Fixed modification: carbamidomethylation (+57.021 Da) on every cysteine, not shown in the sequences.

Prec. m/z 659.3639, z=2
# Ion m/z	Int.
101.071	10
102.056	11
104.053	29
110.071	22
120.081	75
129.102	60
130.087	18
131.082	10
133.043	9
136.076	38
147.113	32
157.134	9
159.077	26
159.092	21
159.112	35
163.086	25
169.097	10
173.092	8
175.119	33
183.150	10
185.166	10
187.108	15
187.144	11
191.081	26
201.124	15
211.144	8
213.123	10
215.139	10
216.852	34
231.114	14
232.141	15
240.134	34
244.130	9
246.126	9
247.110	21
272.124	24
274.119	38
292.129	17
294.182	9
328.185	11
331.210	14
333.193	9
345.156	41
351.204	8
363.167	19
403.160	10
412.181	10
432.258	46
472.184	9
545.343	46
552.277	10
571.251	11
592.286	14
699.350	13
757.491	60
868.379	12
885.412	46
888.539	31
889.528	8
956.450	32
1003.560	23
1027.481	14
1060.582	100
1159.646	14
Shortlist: {"ASVGDMVLITVGR": "very high"}
Modifications: none
Chemical formula: C56H100N16O18S
Precursor mass error: +0.8 ppm
Share of listed intensity explained: 37%
Bond coverage: 10 of 12
Measured neutral mass: 1316.713 Da
Residues the ladder does not order: A1-S2, V7-L8
Matched peaks: y10 = 1060.582 | y7 = 757.491 | y5 = 545.343 | y4 = 432.258 | b3-H2O = 240.134 | y1 = 175.119 | y8 = 888.539 | M immonium = 104.053 | b2 = 159.077 | int. VGD = 272.124 | y9 = 1003.560 | y2 = 232.141 | y3 = 331.210 | y11 = 1159.646 | a2 = 131.082 | b5-H2O = 412.181 | int. SVG = 244.130

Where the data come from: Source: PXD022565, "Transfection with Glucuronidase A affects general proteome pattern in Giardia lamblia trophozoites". Source species: Giardia duodenalis assemblage B. Conditions of this sample: strain: WBC6; material: trophozoites; genotype: wild type (untransfected); medium: modified TYI-S-33. Cleaved with trypsin. Instrument used: Q Exactive HF. Fragmentation used: HCD.